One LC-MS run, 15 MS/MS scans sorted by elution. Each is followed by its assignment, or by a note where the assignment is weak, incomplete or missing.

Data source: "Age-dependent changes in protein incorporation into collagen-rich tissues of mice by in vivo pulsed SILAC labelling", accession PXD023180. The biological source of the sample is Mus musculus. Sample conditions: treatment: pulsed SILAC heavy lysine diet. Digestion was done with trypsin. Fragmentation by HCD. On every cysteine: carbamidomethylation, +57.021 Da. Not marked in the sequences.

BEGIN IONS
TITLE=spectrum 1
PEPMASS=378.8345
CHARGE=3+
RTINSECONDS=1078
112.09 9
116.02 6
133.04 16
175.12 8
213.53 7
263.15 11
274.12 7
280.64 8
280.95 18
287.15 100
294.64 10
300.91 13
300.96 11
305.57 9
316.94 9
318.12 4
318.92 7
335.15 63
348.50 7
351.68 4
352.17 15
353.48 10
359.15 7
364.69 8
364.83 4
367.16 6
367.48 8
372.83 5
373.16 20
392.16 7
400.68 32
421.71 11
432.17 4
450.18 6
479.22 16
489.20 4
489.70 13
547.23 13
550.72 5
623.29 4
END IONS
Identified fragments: {"112.09": "imm(R-NH3)", "133.04": "a_1", "175.12": "y_1", "274.12": "y_4(2+)", "287.15": "y_6(3+)", "294.64": "b_4(2+)", "318.12": "y_2-NH3", "335.15": "y_2", "352.17": "y_5(2+)", "372.83": "prec-H2O(3+)", "373.16": "prec-NH3(3+)", "392.16": "b_6-NH3(2+)", "400.68": "b_6(2+)", "421.71": "y_6-NH3(2+)", "432.17": "b_3", "450.18": "y_3", "479.22": "y_7-NH3(2+)", "547.23": "y_4"}
Best match: CDRRPDCR, firm, 98%
Bonds covered: 6 of 7
Measured neutral mass: 1133.482 Da

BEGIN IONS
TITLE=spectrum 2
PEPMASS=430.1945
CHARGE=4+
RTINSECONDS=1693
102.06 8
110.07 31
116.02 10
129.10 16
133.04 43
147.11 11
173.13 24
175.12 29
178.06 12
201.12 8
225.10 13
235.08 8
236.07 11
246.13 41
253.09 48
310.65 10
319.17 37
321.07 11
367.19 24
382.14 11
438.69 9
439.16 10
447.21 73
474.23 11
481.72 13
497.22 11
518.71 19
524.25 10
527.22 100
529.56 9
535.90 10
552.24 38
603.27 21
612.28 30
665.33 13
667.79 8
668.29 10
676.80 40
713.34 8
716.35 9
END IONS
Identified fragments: {"102.06": "imm(E)", "110.07": "imm(H)", "133.04": "imm(C(cam))", "175.12": "y_1", "201.12": "a_2", "225.10": "internal DH-CO", "246.13": "y_3(2+)", "253.09": "internal DH", "310.65": "y_4(2+)", "321.07": "internal CC", "367.19": "y_5(2+)", "382.14": "internal DHE", "438.69": "y_6-NH3(2+)", "439.16": "internal DHEG", "447.21": "y_6(2+)", "474.23": "y_3-NH3", "497.22": "y_11(3+)", "518.71": "y_7-NH3(2+)", "527.22": "y_7(2+)", "552.24": "b_5", "603.27": "y_4-NH3", "612.28": "y_9(2+)", "665.33": "b_6", "667.79": "y_10-H2O(2+)", "668.29": "y_10-H2O(2+)+i", "676.80": "y_10(2+)", "716.35": "y_5-NH3"}
Best match: LDHEGICCIECRR, firm, 99%
Bonds covered: 10 of 12
Measured neutral mass: 1716.749 Da

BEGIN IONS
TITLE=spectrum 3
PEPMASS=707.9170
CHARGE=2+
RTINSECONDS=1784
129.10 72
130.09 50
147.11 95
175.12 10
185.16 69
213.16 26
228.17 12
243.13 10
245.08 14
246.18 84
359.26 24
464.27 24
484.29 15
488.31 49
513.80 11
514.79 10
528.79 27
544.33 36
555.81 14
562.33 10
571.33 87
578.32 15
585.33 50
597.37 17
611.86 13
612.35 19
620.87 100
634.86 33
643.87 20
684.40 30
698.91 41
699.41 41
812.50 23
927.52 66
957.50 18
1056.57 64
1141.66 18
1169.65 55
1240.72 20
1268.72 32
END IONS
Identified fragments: {"129.10": "y_1-H2O", "130.09": "y_1-NH3", "147.11": "y_1", "185.16": "a_2", "213.16": "b_2", "228.17": "y_2-H2O", "243.13": "internal EL", "245.08": "internal DE", "246.18": "y_2", "359.26": "y_3", "464.27": "b_8(2+)", "484.29": "b_4", "488.31": "y_4", "528.79": "b_9(2+)", "544.33": "y_9(2+)", "585.33": "b_10(2+)", "597.37": "b_5", "634.86": "b_11(2+)", "684.40": "b_6", "698.91": "prec-H2O(2+)", "699.41": "prec-H2O(2+)+i", "812.50": "b_7", "927.52": "b_8", "1056.57": "b_9", "1141.66": "a_10", "1169.65": "b_10", "1240.72": "a_11", "1268.72": "b_11"}
Best match: VIDRLSKDELVK, firm, 99%
Bonds covered: 10 of 11
Measured neutral mass: 1413.819 Da

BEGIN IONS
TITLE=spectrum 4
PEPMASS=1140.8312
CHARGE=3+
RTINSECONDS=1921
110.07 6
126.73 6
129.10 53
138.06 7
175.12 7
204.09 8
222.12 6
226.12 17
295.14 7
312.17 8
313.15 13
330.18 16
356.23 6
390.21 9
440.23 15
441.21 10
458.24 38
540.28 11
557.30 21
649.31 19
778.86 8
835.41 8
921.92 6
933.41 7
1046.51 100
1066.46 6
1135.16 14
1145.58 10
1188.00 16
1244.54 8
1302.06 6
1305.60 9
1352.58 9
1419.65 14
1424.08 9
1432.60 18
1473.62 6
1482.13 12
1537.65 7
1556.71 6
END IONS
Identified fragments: {"110.07": "imm(H)", "175.12": "y_1", "312.17": "b_3-H2O", "313.15": "b_3-NH3", "330.18": "b_3", "356.23": "internal KQV", "390.21": "y_3", "440.23": "b_4-H2O", "441.21": "b_4-NH3", "458.24": "b_4", "540.28": "b_5-NH3", "557.30": "b_5", "649.31": "y_5", "778.86": "y_13(2+)", "835.41": "y_7", "921.92": "y_16(2+)", "933.41": "b_8", "1066.46": "y_18(2+)", "1135.16": "prec-NH3(3+)", "1145.58": "y_10", "1188.00": "b_20(2+)", "1244.54": "y_21(2+)", "1302.06": "y_22(2+)", "1305.60": "y_11", "1352.58": "y_23(2+)", "1419.65": "y_12", "1424.08": "y_24-NH3(2+)", "1432.60": "y_24(2+)", "1473.62": "y_25-NH3(2+)", "1482.13": "y_25(2+)", "1537.65": "y_26-NH3(2+)", "1556.71": "y_13"}
Best match: SNKQVCTDINECETGQHNCVPNSVCVNTR, firm, 99%
Bonds covered: 17 of 28
Measured neutral mass: 3419.472 Da

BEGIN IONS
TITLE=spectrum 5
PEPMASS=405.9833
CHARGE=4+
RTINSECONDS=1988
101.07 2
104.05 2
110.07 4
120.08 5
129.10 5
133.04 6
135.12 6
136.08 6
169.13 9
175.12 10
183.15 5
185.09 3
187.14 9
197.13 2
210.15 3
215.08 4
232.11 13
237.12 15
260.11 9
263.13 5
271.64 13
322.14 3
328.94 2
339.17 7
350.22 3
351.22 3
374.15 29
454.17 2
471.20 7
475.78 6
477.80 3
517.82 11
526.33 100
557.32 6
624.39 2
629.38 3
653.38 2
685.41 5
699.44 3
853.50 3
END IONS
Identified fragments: {"133.04": "a_1", "169.13": "internal PV-CO", "175.12": "y_1", "197.13": "internal PV", "232.11": "a_2", "260.11": "b_2", "351.22": "y_8(3+)", "374.15": "b_3", "454.17": "b_4-NH3", "471.20": "b_4", "477.80": "y_7(2+)", "517.82": "y_8-NH3(2+)", "526.33": "y_8(2+)", "557.32": "y_4", "624.39": "y_10(2+)", "685.41": "y_5"}
Best match: CVNPVPIRKPVWR, firm, 99%
Bonds covered: 8 of 12
Measured neutral mass: 1619.904 Da

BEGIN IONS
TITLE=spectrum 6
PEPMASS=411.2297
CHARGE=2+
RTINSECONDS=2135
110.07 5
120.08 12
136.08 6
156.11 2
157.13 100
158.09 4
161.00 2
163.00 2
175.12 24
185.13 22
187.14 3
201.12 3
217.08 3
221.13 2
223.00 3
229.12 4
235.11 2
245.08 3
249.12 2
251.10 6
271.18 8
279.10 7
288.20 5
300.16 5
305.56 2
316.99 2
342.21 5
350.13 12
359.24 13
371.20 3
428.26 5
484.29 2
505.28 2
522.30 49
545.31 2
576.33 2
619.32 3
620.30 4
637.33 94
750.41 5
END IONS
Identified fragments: {"120.08": "imm(F)", "157.13": "a_2", "158.09": "y_1-NH3", "175.12": "y_1", "185.13": "b_2", "201.12": "internal LS", "229.12": "internal LD", "300.16": "b_3", "505.28": "y_4-NH3", "522.30": "y_4", "619.32": "y_5-H2O", "620.30": "y_5-NH3", "637.33": "y_5", "750.41": "y_6"}
Best match: ALDFLSR, tentative, 50% or ALADYIR, speculative, 25% or ALDFSLR, speculative, 5%
Measured neutral mass: 820.445 Da

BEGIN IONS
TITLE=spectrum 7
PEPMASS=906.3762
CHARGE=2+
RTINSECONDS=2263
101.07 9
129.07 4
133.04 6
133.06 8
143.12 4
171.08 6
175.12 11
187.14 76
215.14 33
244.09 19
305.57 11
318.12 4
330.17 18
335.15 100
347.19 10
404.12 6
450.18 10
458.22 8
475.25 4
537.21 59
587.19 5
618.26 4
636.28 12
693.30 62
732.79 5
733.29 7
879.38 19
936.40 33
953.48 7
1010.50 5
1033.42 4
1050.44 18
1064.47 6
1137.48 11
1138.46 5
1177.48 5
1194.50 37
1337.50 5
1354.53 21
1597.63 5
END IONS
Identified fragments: {"101.07": "imm(Q)", "133.04": "imm(C(cam))", "175.12": "y_1", "187.14": "a_2", "215.14": "b_2", "244.09": "internal DQ", "318.12": "y_2-NH3", "330.17": "b_3", "335.15": "y_2", "404.12": "internal DQC", "450.18": "y_3", "458.22": "b_4", "537.21": "y_4", "618.26": "b_5", "636.28": "y_5", "693.30": "y_6", "732.79": "y_13-H2O(2+)", "733.29": "y_13-H2O(2+)+i", "879.38": "y_7", "936.40": "y_8", "1033.42": "y_9-NH3", "1050.44": "y_9", "1137.48": "y_10", "1177.48": "y_11-NH3", "1194.50": "y_11", "1337.50": "y_12-NH3", "1354.53": "y_12"}
Best match: TLDQCGSNGWGVSDCR, firm, 99%
Bonds covered: 14 of 15
Measured neutral mass: 1810.738 Da

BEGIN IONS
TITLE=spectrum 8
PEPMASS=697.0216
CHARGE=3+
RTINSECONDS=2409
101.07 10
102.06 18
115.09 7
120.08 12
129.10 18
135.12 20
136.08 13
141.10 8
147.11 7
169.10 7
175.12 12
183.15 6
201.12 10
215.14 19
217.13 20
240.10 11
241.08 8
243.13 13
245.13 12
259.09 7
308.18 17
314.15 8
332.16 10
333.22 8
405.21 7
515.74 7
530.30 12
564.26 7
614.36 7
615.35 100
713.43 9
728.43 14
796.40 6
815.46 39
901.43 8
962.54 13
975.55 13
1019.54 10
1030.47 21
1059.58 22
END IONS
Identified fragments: {"102.06": "imm(E)", "120.08": "imm(F)", "129.10": "b_2(2+)", "175.12": "y_1", "201.12": "internal SL", "215.14": "internal LT", "217.13": "internal PF-CO", "241.08": "internal EE-H2O", "245.13": "internal PF", "259.09": "internal EE", "308.18": "y_5(2+)", "314.15": "internal PFS-H2O", "332.16": "internal PFS", "405.21": "y_3", "515.74": "b_9(2+)", "530.30": "y_9(2+)", "564.26": "b_10(2+)", "615.35": "y_5", "728.43": "y_6", "815.46": "y_7", "901.43": "b_8", "962.54": "y_8", "1030.47": "b_9", "1059.58": "y_9"}
Best match: KKGEAEEEEPFSLPLTER, firm, 99%
Bonds covered: 9 of 17
Measured neutral mass: 2088.043 Da

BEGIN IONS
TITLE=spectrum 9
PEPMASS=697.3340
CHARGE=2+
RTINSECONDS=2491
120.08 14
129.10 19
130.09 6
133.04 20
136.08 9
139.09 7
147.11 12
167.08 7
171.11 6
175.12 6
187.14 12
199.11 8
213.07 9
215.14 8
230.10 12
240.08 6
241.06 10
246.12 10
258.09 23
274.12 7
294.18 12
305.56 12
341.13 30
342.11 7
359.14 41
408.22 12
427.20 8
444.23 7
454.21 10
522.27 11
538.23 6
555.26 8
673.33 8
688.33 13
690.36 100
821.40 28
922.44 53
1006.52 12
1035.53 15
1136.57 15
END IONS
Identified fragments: {"120.08": "imm(F)", "129.10": "y_1-H2O", "130.09": "y_1-NH3", "133.04": "a_1", "147.11": "y_1", "171.11": "internal PT-CO", "187.14": "internal TL-CO", "199.11": "internal PT", "215.14": "internal TL", "230.10": "a_2", "240.08": "b_2-H2O", "258.09": "b_2", "294.18": "y_2", "341.13": "b_3-H2O", "359.14": "b_3", "408.22": "y_4", "454.21": "b_4-H2O", "522.27": "y_5", "555.26": "b_5-H2O", "673.33": "y_7-NH3", "688.33": "prec-H2O(2+)", "690.36": "y_7", "821.40": "y_8", "922.44": "y_9", "1035.53": "y_10", "1136.57": "y_11"}
Best match: CPTLTMPANGGFK, firm, 99%
Bonds covered: 9 of 12
Measured neutral mass: 1392.653 Da

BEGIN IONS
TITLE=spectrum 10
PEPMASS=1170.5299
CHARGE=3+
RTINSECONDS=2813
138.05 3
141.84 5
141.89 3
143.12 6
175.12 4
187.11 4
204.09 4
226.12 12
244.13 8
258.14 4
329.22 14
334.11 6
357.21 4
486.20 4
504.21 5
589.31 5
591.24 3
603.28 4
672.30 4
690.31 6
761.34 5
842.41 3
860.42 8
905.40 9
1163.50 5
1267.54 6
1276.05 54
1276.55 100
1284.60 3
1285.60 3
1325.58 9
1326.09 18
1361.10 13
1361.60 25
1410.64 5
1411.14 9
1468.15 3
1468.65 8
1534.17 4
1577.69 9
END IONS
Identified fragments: {"175.12": "y_1", "187.11": "b_2", "226.12": "b_3-H2O", "244.13": "b_3", "258.14": "internal SGI", "329.22": "a_4", "334.11": "internal SMD", "357.21": "b_4", "589.31": "y_5", "672.30": "b_7-H2O", "690.31": "b_7", "842.41": "b_9-H2O", "860.42": "b_9", "905.40": "y_15(2+)", "1276.05": "y_22(2+)", "1276.55": "y_22(2+)+i", "1325.58": "y_23(2+)", "1326.09": "y_23(2+)+i", "1361.10": "y_24(2+)", "1361.60": "y_24(2+)+i", "1410.64": "y_25(2+)", "1411.14": "y_25(2+)+i", "1468.15": "y_26(2+)", "1468.65": "y_26(2+)+i", "1577.69": "b_30-H2O(2+)"}
Best match: VSGISMDVAVPENTGQDSAREVEQCTCPPGYR, good, 90%
Bonds covered: 11 of 31
Measured neutral mass: 3508.568 Da

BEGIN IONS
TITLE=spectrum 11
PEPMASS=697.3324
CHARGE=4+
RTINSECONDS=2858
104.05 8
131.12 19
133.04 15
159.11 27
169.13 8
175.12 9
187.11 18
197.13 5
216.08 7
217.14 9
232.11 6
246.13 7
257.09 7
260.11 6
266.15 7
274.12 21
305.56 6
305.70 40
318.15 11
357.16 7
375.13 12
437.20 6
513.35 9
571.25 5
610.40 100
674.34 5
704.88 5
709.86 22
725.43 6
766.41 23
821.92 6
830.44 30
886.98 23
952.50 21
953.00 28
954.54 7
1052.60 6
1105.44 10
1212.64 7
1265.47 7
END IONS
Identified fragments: {"104.05": "imm(M)", "133.04": "imm(C(cam))", "175.12": "y_1", "246.13": "a_2", "274.12": "b_2", "305.70": "y_5(2+)", "357.16": "internal PVC", "375.13": "internal CVD", "513.35": "y_4", "571.25": "internal PVCVD", "610.40": "y_5", "704.88": "y_12(2+)", "725.43": "y_6", "1052.60": "y_9", "1212.64": "y_10"}
Best match: ICMEDGRWSGGEPVCVDIDPPKIR, good, 90%
Bonds covered: 8 of 23
Measured neutral mass: 2785.300 Da

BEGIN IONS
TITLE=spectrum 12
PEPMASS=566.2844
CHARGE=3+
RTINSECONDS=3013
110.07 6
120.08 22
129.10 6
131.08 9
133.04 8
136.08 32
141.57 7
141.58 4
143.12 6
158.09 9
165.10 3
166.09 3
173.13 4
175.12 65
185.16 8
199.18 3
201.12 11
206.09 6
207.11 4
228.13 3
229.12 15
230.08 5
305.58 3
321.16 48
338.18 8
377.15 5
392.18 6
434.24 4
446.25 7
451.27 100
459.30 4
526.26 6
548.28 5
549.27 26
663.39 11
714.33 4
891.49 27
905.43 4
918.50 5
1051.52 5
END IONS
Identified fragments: {"120.08": "imm(F)", "129.10": "a_2", "133.04": "imm(C(cam))", "158.09": "y_1-NH3", "175.12": "y_1", "377.15": "internal NDF", "446.25": "y_8(2+)", "459.30": "y_4", "526.26": "y_9(2+)", "663.39": "y_6", "714.33": "y_12(2+)", "891.49": "y_8", "1051.52": "y_9"}
Best match: VGINDFCPMGFGVKR, good, 90%
Bonds covered: 6 of 14
Measured neutral mass: 1695.831 Da

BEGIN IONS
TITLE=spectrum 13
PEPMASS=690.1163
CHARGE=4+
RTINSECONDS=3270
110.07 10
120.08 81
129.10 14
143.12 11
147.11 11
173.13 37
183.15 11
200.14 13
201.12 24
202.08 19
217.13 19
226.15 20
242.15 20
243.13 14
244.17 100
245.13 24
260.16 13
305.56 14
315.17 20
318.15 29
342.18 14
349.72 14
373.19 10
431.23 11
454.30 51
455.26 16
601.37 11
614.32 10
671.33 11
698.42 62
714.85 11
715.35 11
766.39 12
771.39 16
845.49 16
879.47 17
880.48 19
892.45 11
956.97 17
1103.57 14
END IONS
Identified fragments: {"110.07": "imm(H)", "120.08": "imm(F)", "129.10": "y_1-H2O", "147.11": "y_1", "173.13": "a_2", "201.12": "b_2", "202.08": "internal SN", "217.13": "internal FP-CO", "226.15": "y_2-H2O", "242.15": "internal LQ", "243.13": "internal LE", "244.17": "y_2", "245.13": "internal FP", "315.17": "b_3", "342.18": "internal PFP", "349.72": "y_6(2+)", "454.30": "y_4", "455.26": "internal PFPL", "601.37": "y_5", "698.42": "y_6", "771.39": "b_13(2+)", "845.49": "y_7", "892.45": "b_15(2+)", "956.97": "b_16(2+)", "1103.57": "y_9"}
Best match: LSNLQQLHLEHNNLEEFPFPLPK, firm, 99%
Bonds covered: 11 of 22
Measured neutral mass: 2756.436 Da

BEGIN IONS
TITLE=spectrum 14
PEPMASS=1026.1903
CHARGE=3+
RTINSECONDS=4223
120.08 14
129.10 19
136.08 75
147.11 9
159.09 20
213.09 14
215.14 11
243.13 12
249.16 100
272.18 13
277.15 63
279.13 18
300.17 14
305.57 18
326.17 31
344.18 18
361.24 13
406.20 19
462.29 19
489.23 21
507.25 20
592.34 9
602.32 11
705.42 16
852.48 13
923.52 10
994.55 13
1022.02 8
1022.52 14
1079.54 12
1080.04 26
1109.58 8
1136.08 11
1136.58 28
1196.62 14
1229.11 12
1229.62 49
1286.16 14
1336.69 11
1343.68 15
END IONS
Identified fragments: {"120.08": "imm(F)", "129.10": "y_1-H2O", "136.08": "imm(Y)", "147.11": "y_1", "159.09": "imm(W)", "215.14": "internal TL", "243.13": "internal LE", "249.16": "a_2", "272.18": "y_5-H2O(2+)", "277.15": "b_2", "300.17": "internal LW", "326.17": "internal LET-H2O", "344.18": "internal LET", "361.24": "y_3", "406.20": "b_3", "462.29": "y_4", "489.23": "b_4-H2O", "507.25": "b_4", "602.32": "b_5-H2O", "705.42": "y_7", "852.48": "y_8", "923.52": "y_9", "994.55": "y_10", "1022.02": "y_19(2+)", "1022.52": "y_19(2+)+i", "1079.54": "y_20(2+)", "1080.04": "y_20(2+)+i", "1109.58": "y_11", "1136.08": "y_21(2+)", "1136.58": "y_21(2+)+i", "1196.62": "y_12", "1229.11": "y_22(2+)", "1343.68": "y_13"}
Best match: YLETLWLDNTNLEKFSDAAFSGVTTLK, firm, 99%
Bonds covered: 17 of 26
Measured neutral mass: 3075.549 Da

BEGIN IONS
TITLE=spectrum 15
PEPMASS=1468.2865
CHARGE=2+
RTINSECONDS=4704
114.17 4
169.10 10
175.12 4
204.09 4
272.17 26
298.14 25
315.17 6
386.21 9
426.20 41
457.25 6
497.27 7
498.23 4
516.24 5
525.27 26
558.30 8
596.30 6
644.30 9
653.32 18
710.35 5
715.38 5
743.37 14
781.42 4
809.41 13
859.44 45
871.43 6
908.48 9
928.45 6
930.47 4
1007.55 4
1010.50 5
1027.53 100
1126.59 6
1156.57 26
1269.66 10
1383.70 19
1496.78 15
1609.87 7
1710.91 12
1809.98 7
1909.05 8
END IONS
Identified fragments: {"169.10": "internal AP", "175.12": "y_1", "272.17": "y_2", "298.14": "internal PAE", "386.21": "y_3", "426.20": "internal PAEQ", "457.25": "y_4", "498.23": "b_5-H2O", "516.24": "b_5", "525.27": "internal PAEQV", "558.30": "y_5", "644.30": "b_6", "653.32": "internal PAEQVQ", "715.38": "a_7", "743.37": "b_7", "859.44": "y_8", "871.43": "b_8", "928.45": "b_9", "930.47": "y_9", "1010.50": "b_10-NH3", "1126.59": "b_11", "1156.57": "y_11", "1269.66": "y_12", "1383.70": "y_13", "1496.78": "y_14", "1609.87": "y_15", "1710.91": "y_16", "1809.98": "y_17", "1909.05": "b_18"}
Best match: FAPAEQVQGVVVTLLNLEPAPGFTANPR, firm, 99%
Bonds covered: 20 of 27
Measured neutral mass: 2934.558 Da